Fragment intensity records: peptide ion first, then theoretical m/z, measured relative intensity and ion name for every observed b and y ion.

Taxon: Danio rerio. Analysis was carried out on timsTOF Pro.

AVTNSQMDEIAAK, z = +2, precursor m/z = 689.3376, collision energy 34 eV
272.16/36 (b3)
289.19/69 (y3)
386.20/46 (b4)
402.27/54 (y4)
473.24/57 (b5)
531.31/57 (y5)
601.29/11 (b6)
646.34/50 (y6)
732.33/32 (b7)
777.38/100 (y7)
847.36/8 (b8)
905.44/23 (y8)
976.40/19 (b9)
992.47/18 (y9)
1089.49/28 (b10)
1106.51/11 (y10)
1207.56/8 (y11)

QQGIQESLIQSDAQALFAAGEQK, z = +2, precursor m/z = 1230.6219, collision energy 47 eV
257.12/36 (b2)
275.17/24 (y2)
314.15/29 (b3)
404.21/21 (y3)
427.23/100 (b4)
461.24/70 (y4)
532.27/26 (y5)
555.29/49 (b5)
603.31/83 (y6)
684.33/33 (b6)
750.38/26 (y7)
771.36/25 (b7)
863.46/8 (y8)
884.45/40 (b8)
934.50/10 (y9)
997.53/9 (b9)
1125.59/12 (b10)
1133.59/35 (y11)
1212.62/20 (b11)
1335.65/10 (y13)
1463.71/9 (y14)

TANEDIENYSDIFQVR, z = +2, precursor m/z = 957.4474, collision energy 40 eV
274.19/57 (y2)
287.14/66 (b3)
402.25/97 (y3)
416.18/35 (b4)
531.20/76 (b5)
549.31/74 (y4)
644.29/100 (b6)
662.40/28 (y5)
773.33/13 (b7)
777.43/70 (y6)
864.46/62 (y7)
887.37/38 (b8)
1027.52/40 (y8)
1050.44/42 (b9)
1137.47/49 (b10)
1141.56/23 (y9)
1252.50/41 (b11)
1270.61/26 (y10)

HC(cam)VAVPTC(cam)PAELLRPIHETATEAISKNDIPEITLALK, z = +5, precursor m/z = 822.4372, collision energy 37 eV
234.60/13 (b4^2)
260.20/11 (y2)
284.14/15 (b5^2)
298.10/32 (b2)
331.23/18 (y3)
332.67/22 (b6^2)
383.19/10 (b7^2)
397.17/23 (b3)
442.78/27 (y8^2)
444.32/8 (y4)
463.20/24 (b8^2)
468.20/27 (b4)
545.37/20 (y5)
547.25/12 (b10^2)
567.27/100 (b5)
611.77/18 (b11^2)
658.45/19 (y6)
664.32/10 (b6)
668.31/5 (b12^2)
677.90/14 (y12^2)
721.42/15 (y13^2)
765.37/19 (b7)
787.49/4 (y7)
802.91/18 (b14^2)
813.48/16 (y15^2)
878.00/3 (y16^2)
884.55/7 (y8)
907.97/17 (b16^2)
925.40/12 (b8)
928.52/13 (y17^2)
964.04/10 (y18^2)
976.50/10 (b17^2)
997.63/7 (y9)
1014.56/9 (y19^2)
1079.09/12 (y20^2)
1112.66/3 (y10)
1226.70/3 (y11)
1330.73/3 (y24^2)
1334.17/9 (b24^2)
1441.83/7 (y13)